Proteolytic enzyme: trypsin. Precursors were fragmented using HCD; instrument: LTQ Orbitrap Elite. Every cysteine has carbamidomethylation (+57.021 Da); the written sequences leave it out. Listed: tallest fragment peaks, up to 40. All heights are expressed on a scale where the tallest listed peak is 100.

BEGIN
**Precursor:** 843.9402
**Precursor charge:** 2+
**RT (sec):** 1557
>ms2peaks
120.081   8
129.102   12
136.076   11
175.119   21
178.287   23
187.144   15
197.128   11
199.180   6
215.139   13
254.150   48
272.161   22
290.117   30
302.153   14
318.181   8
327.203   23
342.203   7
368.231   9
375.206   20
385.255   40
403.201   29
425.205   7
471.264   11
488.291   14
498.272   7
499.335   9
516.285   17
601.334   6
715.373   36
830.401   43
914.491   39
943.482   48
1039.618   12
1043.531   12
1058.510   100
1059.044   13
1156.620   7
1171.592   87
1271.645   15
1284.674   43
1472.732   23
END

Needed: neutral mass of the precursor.
The m/z less the proton mass (1.00728), all multiplied by 2, is 1685.866 Da.

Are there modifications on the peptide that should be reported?
No modifications to list.

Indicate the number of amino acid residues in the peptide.
15 residues.

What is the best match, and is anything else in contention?
ITGMLLDIDNSEPLR 0.99

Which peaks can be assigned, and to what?
175.119 [y1]; 187.144 [a2]; 197.128 [b2-H2O]; 215.139 [b2]; 254.150 [b3-H2O]; 272.161 [b3]; 290.117 [TGM internal]; 302.153 [GML internal]; 342.203 [LLD internal]; 368.231 [y3-NH3]; 375.206 [a4]; 385.255 [y3]; 403.201 [b4]; 488.291 [a5]; 498.272 [b5-H2O]; 516.285 [b5]; 601.334 [y5]; 715.373 [y6]; 830.401 [y7]; 943.482 [y8]; 1058.510 [y9]; 1171.592 [y10]; 1284.674 [y11]; 1472.732 [y13]

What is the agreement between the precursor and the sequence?
The expected m/z is 843.9402, making the error 0.0 ppm.

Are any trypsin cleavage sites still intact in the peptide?
Count: 0.

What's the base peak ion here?
The annotation at m/z 1058.510 is y9, which stands for the last 9 residues (DIDNSEPLR), charge 1+.